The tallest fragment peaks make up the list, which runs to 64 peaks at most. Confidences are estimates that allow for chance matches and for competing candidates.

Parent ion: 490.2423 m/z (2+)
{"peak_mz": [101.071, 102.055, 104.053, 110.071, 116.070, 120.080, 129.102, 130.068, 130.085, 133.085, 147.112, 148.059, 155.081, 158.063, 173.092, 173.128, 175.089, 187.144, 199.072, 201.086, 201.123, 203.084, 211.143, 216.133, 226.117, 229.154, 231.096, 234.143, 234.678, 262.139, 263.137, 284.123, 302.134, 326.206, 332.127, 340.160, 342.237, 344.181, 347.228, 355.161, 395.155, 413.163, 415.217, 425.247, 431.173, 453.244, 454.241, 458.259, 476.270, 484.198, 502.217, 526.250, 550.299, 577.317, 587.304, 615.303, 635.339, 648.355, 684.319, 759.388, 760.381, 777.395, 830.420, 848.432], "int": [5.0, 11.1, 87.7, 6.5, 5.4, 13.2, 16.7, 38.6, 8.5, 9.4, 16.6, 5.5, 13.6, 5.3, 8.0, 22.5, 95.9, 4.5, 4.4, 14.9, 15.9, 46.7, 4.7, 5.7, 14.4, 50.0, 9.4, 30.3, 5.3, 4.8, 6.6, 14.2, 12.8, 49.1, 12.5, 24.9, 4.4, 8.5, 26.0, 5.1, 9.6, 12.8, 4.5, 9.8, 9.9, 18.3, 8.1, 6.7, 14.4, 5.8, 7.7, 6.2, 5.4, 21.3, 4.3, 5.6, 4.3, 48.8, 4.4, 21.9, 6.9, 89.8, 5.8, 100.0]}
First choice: MAEATELSK, firm
Modified residues: none
Molecular formula: C40H70N10O16S
Calculated monoisotopic mass: 978.4692 Da
Precursor mass error: +0.9 ppm
Share of listed intensity explained: 68%
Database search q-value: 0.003
From protein: HU family DNA-binding protein (GXM18_22690, A0ABX6JHC0)
Residues: 10-18
Species: Blautia producta
Observed mass: 978.470 Da
Termini: one end was not made by the enzyme
Interpreted peaks: 102.06 = imm(E), 104.05 = imm(M), 129.10 = y1-H2O+, 130.09 = y1-NH3+, 147.11 = y1+, 155.08 = AT-H2O internal, 173.09 = AT internal, 173.13 = LS-CO internal, 175.09 = a2+, 201.09 = AE internal, 201.12 = LS internal, 203.08 = b2+, 216.13 = y2-H2O+, 231.10 = TE internal, 234.14 = y2+, 284.12 = EAT-H2O internal, 302.13 = EAT internal, 332.13 = b3+, 344.18 = TEL internal, 347.23 = y3+, 415.22 = ATEL internal, 431.17 = EATE internal, 458.26 = y4-H2O+, 476.27 = y4+, 577.32 = y5+, 648.36 = y6+, 759.39 = y7-H2O+, 777.40 = y7+, 830.42 = y8-H2O+, 848.43 = y8+

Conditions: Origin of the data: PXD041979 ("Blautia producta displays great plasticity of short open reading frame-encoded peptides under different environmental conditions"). In terms of species, the sample is from Blautia producta ATCC 27340 = DSM 2950. Cells were lysed by freeze-thaw in guanidine buffer. Large proteins were depleted by ACN precipitation with NaCl/TFA (acidic) or TEAB (basic). Samples were trypsin-digested for bottom-up C18 nanoLC-MS/MS (Q Exactive Plus, DDA HCD) or run intact by top-down C4 LC-FAIMS-MS/MS (Orbitrap Fusion Lumos). Sample details: strain: DSM 2950; genome: CP039126; material: cells; time: exponential phase; medium: YCFA; extract: low-molecular-weight fraction, basic depletion (ACN/TEAB). Proteins were digested with trypsin. Fragmentation: HCD.